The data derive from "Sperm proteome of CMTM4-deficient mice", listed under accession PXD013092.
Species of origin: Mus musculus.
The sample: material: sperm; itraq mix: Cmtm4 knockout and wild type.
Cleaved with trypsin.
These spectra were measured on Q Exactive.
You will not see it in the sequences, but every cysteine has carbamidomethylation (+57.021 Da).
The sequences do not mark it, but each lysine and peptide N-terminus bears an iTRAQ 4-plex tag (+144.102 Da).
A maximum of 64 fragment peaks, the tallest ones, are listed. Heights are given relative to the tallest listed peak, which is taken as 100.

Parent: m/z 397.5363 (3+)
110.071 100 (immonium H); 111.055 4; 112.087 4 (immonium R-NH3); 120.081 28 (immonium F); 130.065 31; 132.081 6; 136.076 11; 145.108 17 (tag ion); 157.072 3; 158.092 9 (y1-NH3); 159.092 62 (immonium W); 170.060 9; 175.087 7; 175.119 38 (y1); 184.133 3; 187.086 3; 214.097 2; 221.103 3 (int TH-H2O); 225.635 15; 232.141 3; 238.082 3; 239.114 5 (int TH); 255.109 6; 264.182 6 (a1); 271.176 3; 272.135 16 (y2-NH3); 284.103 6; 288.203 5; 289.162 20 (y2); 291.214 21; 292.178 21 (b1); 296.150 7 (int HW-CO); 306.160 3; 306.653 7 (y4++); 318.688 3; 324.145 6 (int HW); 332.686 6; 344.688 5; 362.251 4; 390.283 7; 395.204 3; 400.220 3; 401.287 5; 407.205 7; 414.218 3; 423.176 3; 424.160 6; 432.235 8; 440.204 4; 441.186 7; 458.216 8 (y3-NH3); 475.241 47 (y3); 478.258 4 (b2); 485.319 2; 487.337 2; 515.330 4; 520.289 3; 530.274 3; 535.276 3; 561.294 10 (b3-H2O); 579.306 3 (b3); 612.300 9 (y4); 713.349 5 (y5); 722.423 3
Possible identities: {"FWTHWNR": 0.99}
Formula: C55[13C]3H75N16[15N]O11
Bonds covered: 6 of 6
From protein: Splicing factor 3A subunit 2 (Sf3a2, G3UVU2)
Location: 195-201
Organism: Mus musculus
Measured neutral mass: 1189.587 Da
Stretches of unproven order: none